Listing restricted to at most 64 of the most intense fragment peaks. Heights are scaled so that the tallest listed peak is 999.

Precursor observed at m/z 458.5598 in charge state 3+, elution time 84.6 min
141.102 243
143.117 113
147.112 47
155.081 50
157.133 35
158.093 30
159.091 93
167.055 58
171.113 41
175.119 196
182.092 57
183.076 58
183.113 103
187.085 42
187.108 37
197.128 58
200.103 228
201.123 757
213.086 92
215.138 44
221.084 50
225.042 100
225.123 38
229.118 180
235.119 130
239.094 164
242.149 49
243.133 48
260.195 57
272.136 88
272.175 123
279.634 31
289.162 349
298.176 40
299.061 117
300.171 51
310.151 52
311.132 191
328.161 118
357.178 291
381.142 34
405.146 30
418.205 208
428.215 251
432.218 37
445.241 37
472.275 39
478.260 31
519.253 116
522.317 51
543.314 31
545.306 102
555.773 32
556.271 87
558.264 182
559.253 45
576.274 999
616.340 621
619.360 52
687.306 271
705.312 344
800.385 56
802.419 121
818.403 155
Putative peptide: DLQAQLEGTENR
Assignment confidence: secure
Formula: C55H92N18O23 | Matched intensity: 60% | Cleavages seen: 10 of 11 | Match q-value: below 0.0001
Identified fragments:
576.274: y5
201.123: a2
289.162: y2
705.312: y6
357.178: b3
687.306: y6-H2O
428.215: b4
200.103: internal QA
418.205: y3
175.119: y1
558.264: y5-H2O
229.118: b2
818.403: y7
328.161: internal QAQ
519.253: y4
272.136: y2-NH3
556.271: b5
800.385: y7-H2O
242.149: internal LQ
243.133: internal LE
559.253: y5-NH3
215.138: internal LE-CO
225.123: internal LE-H2O
279.634: y5-H2O 2+
158.093: y1-NH3

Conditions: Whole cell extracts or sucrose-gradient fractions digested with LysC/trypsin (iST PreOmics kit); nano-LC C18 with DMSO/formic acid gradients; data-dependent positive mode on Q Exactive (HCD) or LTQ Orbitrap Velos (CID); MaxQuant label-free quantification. Sample details: organism: Bdellovibrio bacteriovorus; material: cells; extract: whole cell extract; method: Q Exactive, HCD, 120 min gradient. The digesting enzyme was trypsin. The fragments were produced by HCD.